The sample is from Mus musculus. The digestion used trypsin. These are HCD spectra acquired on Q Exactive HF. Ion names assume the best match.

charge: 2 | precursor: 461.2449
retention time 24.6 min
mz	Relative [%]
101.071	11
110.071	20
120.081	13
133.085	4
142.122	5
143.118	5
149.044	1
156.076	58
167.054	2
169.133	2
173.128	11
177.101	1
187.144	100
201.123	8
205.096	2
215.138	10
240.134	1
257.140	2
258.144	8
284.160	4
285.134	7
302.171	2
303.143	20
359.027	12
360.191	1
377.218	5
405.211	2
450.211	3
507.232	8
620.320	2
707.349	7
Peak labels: imm H 110.071; imm F 120.081; y1+ 156.076; LS-CO internal 173.128; GF-CO internal 177.101; a2+ 187.144; LS internal 201.123; GF internal 205.096; b2+ 215.138; SLG-H2O internal 240.134; SLG internal 258.144; b3-H2O+ 284.160; y2-H2O+ 285.134; b3+ 302.171; y2+ 303.143; SLGF internal 405.211; y3+ 450.211; y4+ 507.232; y5+ 620.320; y6+ 707.349
Peptide matches:
1) TLSLGFFH (prob. 0.99)
Modified residues: none
Chemical formula: C45H64N10O11
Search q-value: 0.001
Protein: NACHT, LRR and PYD domains-containing protein 3 (Nlrp3, Q8R4B8)
Residues: 676-683
Taxon: Mus musculus
Precursor neutral mass: 920.475 Da
Specificity: one end was not made by the enzyme
Residues whose order the peaks leave open: T1-L2